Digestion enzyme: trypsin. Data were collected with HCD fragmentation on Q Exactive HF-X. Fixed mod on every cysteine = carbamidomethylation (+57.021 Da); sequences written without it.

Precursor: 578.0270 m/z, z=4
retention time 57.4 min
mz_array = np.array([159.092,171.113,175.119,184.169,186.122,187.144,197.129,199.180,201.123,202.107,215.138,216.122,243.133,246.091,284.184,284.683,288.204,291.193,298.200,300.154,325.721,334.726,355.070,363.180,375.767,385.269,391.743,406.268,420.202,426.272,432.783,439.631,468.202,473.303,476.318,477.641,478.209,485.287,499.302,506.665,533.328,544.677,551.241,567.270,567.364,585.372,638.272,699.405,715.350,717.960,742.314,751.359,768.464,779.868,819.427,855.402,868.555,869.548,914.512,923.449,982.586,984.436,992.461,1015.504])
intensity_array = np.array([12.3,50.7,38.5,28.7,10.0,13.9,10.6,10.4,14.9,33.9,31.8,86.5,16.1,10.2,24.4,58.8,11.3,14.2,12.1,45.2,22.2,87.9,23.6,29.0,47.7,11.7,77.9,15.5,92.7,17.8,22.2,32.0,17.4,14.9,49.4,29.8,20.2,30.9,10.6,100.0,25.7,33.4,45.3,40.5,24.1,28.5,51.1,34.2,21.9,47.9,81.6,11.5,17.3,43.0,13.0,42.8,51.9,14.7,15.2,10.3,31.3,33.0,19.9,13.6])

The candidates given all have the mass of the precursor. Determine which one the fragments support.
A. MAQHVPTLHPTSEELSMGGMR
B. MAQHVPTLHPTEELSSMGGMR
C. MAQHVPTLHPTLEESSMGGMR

(A)

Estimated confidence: firm
Fragment matches: 175.119: y1, 363.180: y3, 420.202: y4, 551.241: y5, 638.272: y6, 751.359: y7, 468.202: b4, 567.270: b5, 1015.504: b9, 715.350: b13++, 779.868: b14++